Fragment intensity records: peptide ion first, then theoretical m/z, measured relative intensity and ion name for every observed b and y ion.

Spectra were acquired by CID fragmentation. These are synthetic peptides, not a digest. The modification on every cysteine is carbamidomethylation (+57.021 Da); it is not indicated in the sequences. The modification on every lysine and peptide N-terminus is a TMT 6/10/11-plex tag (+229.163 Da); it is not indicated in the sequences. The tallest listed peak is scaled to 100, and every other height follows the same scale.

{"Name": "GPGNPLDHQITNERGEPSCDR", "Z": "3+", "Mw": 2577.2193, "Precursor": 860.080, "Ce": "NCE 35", "mz": [287.192, 441.266, 450.177, 488.717, 509.269, 537.209, 553.238, 555.309, 573.299, 610.260, 629.841, 634.261, 652.362, 660.784, 680.365, 717.326, 737.386, 763.304, 765.446, 781.355, 801.907, 820.325, 849.884, 879.958, 880.473, 907.398, 908.469, 963.940, 972.990, 976.427, 1012.466, 1017.531, 1021.516, 1065.032, 1069.488, 1097.998, 1145.048, 1145.590, 1146.525, 1202.561, 1258.674, 1433.644, 1561.702, 1602.807, 1698.761], "i": [3, 2, 1, 10, 4, 2, 1, 21, 15, 2, 3, 40, 3, 3, 2, 4, 5, 5, 10, 5, 11, 18, 65, 10, 100, 4, 5, 11, 57, 2, 18, 6, 2, 12, 5, 1, 1, 4, 19, 54, 1, 1, 4, 4, 3], "ion": ["b1", "b3", "y3", "y8^2+", "b8^2+", "y4", "y9^2+", "b4", "b9^2+", "y10^2+", "b10^2+", "y5", "b5", "y11^2+", "b11^2+", "y12^2+", "b12^2+", "y6", "b6", "y13^2+", "b13^2+", "y7", "y14^2+", "b14^2+", "b7", "y15^2+", "b15^2+", "y16^2+", "b16^2+", "y8", "y17^2+", "b8", "b17^2+", "b18^2+", "y18^2+", "y19^2+", "b19^2+", "b9", "y20^2+", "b20^2+", "b10", "y12", "y13", "b13", "y14"]}

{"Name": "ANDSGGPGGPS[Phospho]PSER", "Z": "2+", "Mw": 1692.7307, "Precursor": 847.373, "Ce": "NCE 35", "mz": [301.207, 304.162, 391.194, 415.250, 433.674, 488.246, 510.711, 530.277, 582.738, 617.309, 640.251, 655.245, 674.331, 697.273, 731.352, 752.297, 809.319, 828.405, 866.340, 885.426, 942.448, 963.393, 1020.415, 1039.501, 1077.436, 1164.468, 1206.499, 1279.495, 1393.538, 1519.626], "i": [4, 4, 3, 8, 2, 100, 1, 94, 1, 14, 2, 9, 15, 8, 27, 19, 26, 6, 4, 14, 24, 11, 7, 2, 6, 40, 7, 2, 2, 16], "ion": ["b1", "y2", "y3", "b2", "y8^2+", "y4", "y10^2+", "b3", "y12^2+", "b4", "y13^2+", "y5", "b5", "y14^2+", "b6", "y6", "y7", "b7", "y8", "b8", "b9", "y9", "y10", "b10", "y11", "y12", "b11", "y13", "y14", "b14"]}

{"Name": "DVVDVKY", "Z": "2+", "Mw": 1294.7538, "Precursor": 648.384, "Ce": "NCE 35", "mz": [345.197, 444.266, 476.289, 539.339, 543.334, 557.847, 638.407, 658.361, 753.434, 757.429, 852.503, 951.571], "i": [40, 30, 2, 22, 36, 91, 95, 100, 26, 14, 29, 22], "ion": ["b1", "b2", "y6^2+", "y2", "b3", "b6^2+", "y3", "b4", "y4", "b5", "y5", "y6"]}

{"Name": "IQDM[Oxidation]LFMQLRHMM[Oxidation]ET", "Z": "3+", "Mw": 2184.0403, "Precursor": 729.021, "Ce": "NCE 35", "mz": [343.254, 396.144, 410.676, 471.313, 527.184, 531.247, 586.340, 596.767, 664.243, 670.301, 733.375, 761.410, 800.361, 820.344, 829.939, 846.459, 857.875, 895.459, 921.904, 933.428, 968.977, 993.528, 1033.498, 1061.487, 1124.568, 1192.527], "i": [10, 3, 7, 7, 10, 7, 34, 17, 21, 100, 10, 34, 21, 14, 24, 17, 3, 48, 7, 7, 28, 14, 3, 7, 3, 3], "ion": ["b1", "y3", "y6^2+", "b2", "y4", "y8^2+", "b3", "y9^2+", "y5", "y10^2+", "b4", "b10^2+", "y12^2+", "y6", "b11^2+", "b5", "y13^2+", "b12^2+", "y14^2+", "y7", "b13^2+", "b6", "b14^2+", "y8", "b7", "y9"]}

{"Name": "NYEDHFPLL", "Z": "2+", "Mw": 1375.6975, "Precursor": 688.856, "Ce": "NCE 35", "mz": [245.186, 342.239, 435.721, 444.706, 489.307, 507.276, 518.240, 566.767, 623.309, 626.366, 636.319, 741.393, 751.346, 870.436, 888.405, 1035.473], "i": [3, 38, 1, 40, 13, 2, 48, 18, 48, 5, 8, 3, 21, 3, 36, 100], "ion": ["y2", "y3", "y7^2+", "b5^2+", "y4", "b2", "b6^2+", "b7^2+", "b8^2+", "y5", "b3", "y6", "b4", "y7", "b5", "b6"]}

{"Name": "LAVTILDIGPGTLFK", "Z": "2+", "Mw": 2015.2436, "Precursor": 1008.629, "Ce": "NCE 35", "mz": [343.254, 376.276, 414.291, 474.789, 513.360, 523.344, 588.845, 614.407, 636.428, 727.492, 794.497, 801.987, 840.576, 891.550, 948.572, 955.603, 1061.656, 1068.687, 1125.708, 1176.683, 1279.782, 1289.767, 1402.851, 1493.914, 1503.898, 1602.967, 1640.982, 1674.004], "i": [10, 21, 13, 3, 24, 10, 1, 22, 8, 37, 4, 10, 25, 57, 100, 96, 57, 65, 41, 35, 2, 38, 12, 1, 13, 3, 3, 10], "ion": ["b1", "y1", "b2", "y7^2+", "b3", "y2", "y9^2+", "b4", "y3", "b5", "y5", "y13^2+", "b6", "y6", "y7", "b7", "y8", "b8", "b9", "y9", "b11", "y10", "y11", "b13", "y12", "y13", "b14", "y14"]}

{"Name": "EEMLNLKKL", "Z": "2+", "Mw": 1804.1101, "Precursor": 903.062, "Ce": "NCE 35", "mz": [359.213, 488.255, 489.360, 537.376, 593.918, 619.296, 658.886, 659.438, 723.960, 732.380, 837.515, 846.423, 959.507, 1073.745, 1186.829, 1316.765, 1317.869, 1446.912], "i": [10, 22, 16, 5, 5, 21, 15, 22, 16, 18, 54, 100, 27, 27, 16, 16, 24, 10], "ion": ["b1", "b2", "y2", "y5^2+", "y6^2+", "b3", "b7^2+", "y7^2+", "y8^2+", "b4", "b8^2+", "b5", "b6", "y5", "y6", "b7", "y7", "y8"]}

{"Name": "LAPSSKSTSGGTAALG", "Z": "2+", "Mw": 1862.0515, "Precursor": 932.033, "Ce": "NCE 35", "mz": [343.254, 414.291, 716.414, 766.938, 802.456, 837.975, 894.517, 1449.775, 1520.812], "i": [9, 9, 9, 17, 52, 100, 61, 17, 9], "ion": ["b1", "b2", "b11^2+", "b12^2+", "b13^2+", "b14^2+", "b15^2+", "y14", "y15"]}

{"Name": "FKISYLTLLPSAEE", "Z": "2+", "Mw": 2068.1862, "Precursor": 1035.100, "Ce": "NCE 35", "mz": [532.225, 645.309, 656.407, 712.950, 734.497, 758.393, 769.492, 818.018, 846.985, 847.581, 859.441, 861.534, 934.613, 961.574, 972.525, 1097.676, 1210.760, 1311.808, 1424.892, 1537.976], "i": [34, 10, 28, 72, 2, 2, 100, 5, 38, 13, 2, 3, 5, 2, 2, 5, 11, 7, 21, 70], "ion": ["y5", "y6", "b7^2+", "b8^2+", "b2", "y7", "b9^2+", "b10^2+", "y13^2+", "b3", "y8", "b11^2+", "b4", "b13^2+", "y9", "b5", "b6", "b7", "b8", "b9"]}

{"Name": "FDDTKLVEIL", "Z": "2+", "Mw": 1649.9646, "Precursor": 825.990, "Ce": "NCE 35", "mz": [377.239, 473.297, 492.266, 533.303, 586.381, 589.845, 607.292, 637.874, 639.379, 703.900, 708.340, 760.442, 943.639, 1044.687, 1065.598, 1159.714, 1178.682, 1274.740, 1277.751, 1406.793], "i": [3, 3, 8, 7, 1, 17, 25, 2, 31, 93, 3, 100, 2, 15, 1, 7, 2, 3, 2, 1], "ion": ["b1", "y4", "b2", "b5^2+", "y5", "b6^2+", "b3", "y9^2+", "b7^2+", "b8^2+", "b4", "b9^2+", "y6", "y7", "b5", "y8", "b6", "y9", "b7", "b8"]}

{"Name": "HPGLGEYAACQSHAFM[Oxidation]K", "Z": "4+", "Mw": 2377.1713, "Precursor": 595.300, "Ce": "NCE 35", "mz": [261.155, 262.159, 317.697, 335.693, 346.208, 365.194, 367.229, 371.212, 376.276, 410.729, 418.537, 439.741, 442.216, 464.282, 465.895, 483.257, 492.261, 520.250, 521.303, 523.311, 527.780, 546.595, 547.287, 563.298, 570.274, 582.271, 619.966, 627.302, 634.387, 643.313, 662.821, 668.308, 670.380, 671.324, 691.409, 698.339, 707.343, 741.417, 750.859, 779.871, 819.388, 820.451, 844.392, 854.907, 872.903, 878.476, 928.441, 929.445, 965.508, 983.515, 1125.589], "i": [9, 2, 13, 1, 19, 1, 46, 1, 12, 60, 4, 5, 5, 3, 6, 11, 73, 22, 13, 11, 44, 5, 20, 35, 10, 12, 9, 34, 11, 4, 100, 6, 13, 90, 16, 92, 7, 18, 7, 66, 3, 12, 14, 2, 35, 3, 2, 6, 1, 3, 1], "ion": ["b3^2+", "y2^2+", "b4^2+", "y3^2+", "b5^2+", "y7^3+", "b1", "y4^2+", "y1", "b6^2+", "y8^3+", "y5^2+", "y9^3+", "b2", "y10^3+", "y6^2+", "b7^2+", "y11^3+", "b3", "y2", "b8^2+", "b13^3+", "y7^2+", "b9^2+", "b14^3+", "y13^3+", "y14^3+", "y8^2+", "b4", "b10^2+", "y9^2+", "b16^3+", "y3", "y16^3+", "b5", "y10^2+", "b11^2+", "y4", "b12^2+", "y11^2+", "b13^2+", "b6", "y12^2+", "b14^2+", "y13^2+", "y5", "b15^2+", "y14^2+", "y6", "b7", "b9"]}

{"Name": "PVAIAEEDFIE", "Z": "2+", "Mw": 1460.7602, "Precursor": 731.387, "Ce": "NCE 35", "mz": [261.145, 426.291, 497.328, 523.240, 610.413, 652.282, 681.450, 781.325, 810.492, 852.362, 939.535, 965.446, 1036.483, 1054.562, 1201.630], "i": [18, 11, 11, 4, 57, 11, 29, 11, 29, 25, 18, 4, 7, 75, 100], "ion": ["y2", "b2", "b3", "y4", "b4", "y5", "b5", "y6", "b6", "y7", "b7", "y8", "y9", "b8", "b9"]}

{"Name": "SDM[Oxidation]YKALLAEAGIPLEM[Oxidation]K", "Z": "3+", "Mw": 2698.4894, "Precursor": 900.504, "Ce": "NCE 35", "mz": [376.276, 432.229, 488.291, 523.311, 585.815, 642.357, 652.354, 698.899, 734.418, 798.939, 834.458, 862.491, 919.510, 968.037, 975.575, 1024.579, 1032.596, 1089.100, 1103.633, 1134.641, 1232.676, 1303.713, 1416.797, 1838.013], "i": [2, 11, 1, 3, 2, 3, 3, 11, 9, 30, 33, 100, 77, 1, 4, 2, 11, 5, 7, 2, 2, 3, 1, 3], "ion": ["y1", "b2", "y6^2+", "y2", "b6^2+", "b7^2+", "y3", "b8^2+", "b9^2+", "b10^2+", "b11^2+", "y5", "b13^2+", "b14^2+", "y6", "b15^2+", "y7", "b16^2+", "y8", "y16^2+", "y9", "y10", "y11", "b13"]}